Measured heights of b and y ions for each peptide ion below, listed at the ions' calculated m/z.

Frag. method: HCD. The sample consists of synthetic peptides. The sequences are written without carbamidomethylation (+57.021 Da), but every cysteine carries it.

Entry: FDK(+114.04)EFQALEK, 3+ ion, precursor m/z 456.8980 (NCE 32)
147.113 609 (y1); 263.103 210 (b2)
276.155 470 (y2); 389.239 490 (y3)
460.277 999 (y4); 505.241 130 (b3)
553.796 130 (y8^2); 588.335 190 (y5)
634.283 380 (b4); 735.404 130 (y6)
781.352 140 (b5); 864.446 120 (y7)

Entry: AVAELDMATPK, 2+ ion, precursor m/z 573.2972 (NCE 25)
147.113 10 (y1); 171.113 400 (b2)
242.150 150 (b3); 244.166 150 (y2)
345.213 120 (y3); 371.193 100 (b4)
388.205 10 (y7^2); 416.250 30 (y4)
484.277 30 (b5); 488.244 90 (y9^2)
537.779 20 (y10^2); 547.291 60 (y5)
599.304 10 (b6); 662.318 260 (y6)
775.402 350 (y7); 801.381 30 (b8)
902.429 20 (b9); 904.444 270 (y8)
975.482 999 (y9)

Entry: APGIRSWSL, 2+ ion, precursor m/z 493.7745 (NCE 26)
132.102 90 (y1); 169.097 80 (b2)
219.134 100 (y2); 226.119 20 (b3)
339.203 10 (b4); 384.711 20 (b7^2)
428.227 70 (b8^2); 458.256 999 (y8^2)
495.304 10 (b5); 582.336 20 (b6)
648.346 60 (y5); 761.430 30 (y6)
768.415 90 (b7); 818.452 390 (y7)
855.447 100 (b8); 915.505 70 (y8)